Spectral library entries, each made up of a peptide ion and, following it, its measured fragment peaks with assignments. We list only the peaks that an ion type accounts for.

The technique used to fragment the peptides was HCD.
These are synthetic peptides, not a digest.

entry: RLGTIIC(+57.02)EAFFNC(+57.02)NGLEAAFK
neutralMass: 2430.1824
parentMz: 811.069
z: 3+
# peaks
(120.08,100) Imm-F
(1014.54,44) b9
(654.43,40) b6
(943.50,37) b8
(1161.61,28) b10
(541.35,26) b5
(1133.62,23) a10
(436.26,22) y4
(294.18,18) y2
(986.54,18) a9
(129.10,18) y1-H2O
(1123.51,17) y10
(849.45,17) y8
(147.11,16) y1
(735.40,16) y7
(565.30,16) y5
(1009.48,16) y9
(365.22,15) y3
(133.04,15) Imm-C(cam)
(814.47,12) b7
(1270.59,12) y11
(626.43,11) a6
(361.12,11) int(C(+57.02)EA)
(290.08,10) int(C(+57.02)E)
(243.13,9) int(LE)
(130.09,8) y1-NH3
(1281.69,7) a11+i
(1308.69,7) b11
(513.35,7) a5
(1280.69,7) a11
(102.05,7) Imm-E
(275.08,6) int(NC(+57.02))
(199.18,6) int(II-CO)
(215.14,5) int(TI)
(227.18,5) int(II)
(1422.72,5) b12
(472.26,5) b8^2
(407.74,5) b7^2
(1253.57,5) y11-NH3
(219.11,5) int(AF)
(262.12,5) int(FN)
Match confidence: 99%

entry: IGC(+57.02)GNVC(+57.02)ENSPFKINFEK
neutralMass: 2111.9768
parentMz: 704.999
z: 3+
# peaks
(133.04,100) Imm-C(cam)
(129.10,84) y1-H2O
(537.26,55) y4
(373.22,47) int(PFK)
(332.10,46) int(C(+57.02)GN)
(1022.57,46) y8
(147.11,44) y1
(650.35,44) y5
(120.08,41) Imm-F
(258.14,38) y2-H2O
(130.09,31) y1-NH3
(423.22,28) y3
(778.44,27) y6
(171.11,25) b2
(271.14,20) int(GNV)
(404.12,20) int(C(+57.02)EN)
(276.15,19) y2
(143.12,19) a2
(1109.61,15) y9
(1223.64,15) y10
(431.17,15) int(C(+57.02)GNV)
(491.16,14) int(C(+57.02)ENS)
(747.42,14) int(PFKINF)
(520.24,13) y4-NH3
(600.35,13) int(PFKIN)
(331.15,12) b3
(925.51,12) y7
(756.86,12) y12^2
(275.08,11) int(GC(+57.02)G)
(391.16,10) int(NFE)
(511.79,10) y8^2
Match confidence: 99%

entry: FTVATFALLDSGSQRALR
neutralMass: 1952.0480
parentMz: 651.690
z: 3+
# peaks
(803.44,100) y15^2
(852.97,95) y16^2
(767.92,65) y14^2
(717.40,40) y13^2
(643.86,33) y12^2
(221.13,29) a2
(120.08,27) Imm-F
(249.12,24) b2
(231.11,23) b2-H2O
(330.18,22) b3-H2O
(903.49,19) y17^2
(437.75,18) y8^2
(608.34,16) y11^2
(551.80,10) y10^2
(844.47,9) y16-NH3^2
(794.43,9) y15-H2O^2
(843.97,8) y16-H2O^2
(874.48,7) y8
(645.69,6) parent-H2O^3
(495.26,6) y9^2
(348.19,6) b3
(175.12,5) y1
(272.16,5) int(TVA)
(173.13,4) int(TV-CO)
(419.23,4) b4
(199.18,4) int(LL-CO)
(201.12,4) int(TV)
(894.49,3) y17-H2O^2
(759.41,3) y14-NH3^2
(320.16,3) int(ATF)
(171.11,2) int(VA)
(502.26,2) b5-H2O
(227.17,2) int(LL)
(972.49,2) y9-NH3
(758.92,2) y14-H2O^2
(401.22,2) b4-H2O
(185.13,2) int(AL)
Match confidence: 99%

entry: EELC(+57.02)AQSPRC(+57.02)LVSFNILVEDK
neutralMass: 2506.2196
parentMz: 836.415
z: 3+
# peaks
(988.52,100) y17^2
(1068.53,80) y18^2
(259.09,76) b2
(888.97,69) y15^2
(1125.08,56) y19^2
(845.45,53) y14^2
(953.00,51) y16^2
(1064.57,45) y9
(490.25,38) y4
(231.10,38) a2
(262.14,32) y2
(354.17,31) b3-H2O
(133.04,29) Imm-C(cam)
(603.34,29) y5
(391.18,27) y3
(241.08,27) b2-H2O
(830.47,25) y7
(944.49,23) y16-NH3^2
(373.17,22) y3-H2O
(1163.63,16) y10
(147.11,16) y1
(129.10,16) y1-H2O
(514.20,15) b4-H2O
(716.42,14) y6
(274.12,14) int(LC(+57.02))
(120.08,12) Imm-F
(977.52,12) y8
(1060.02,12) y18-NH3^2
(880.46,10) y15-NH3^2
(372.18,9) b3
(1189.60,8) y20^2
(980.01,8) y17-NH3^2
(585.23,7) b5-H2O
Match confidence: 99%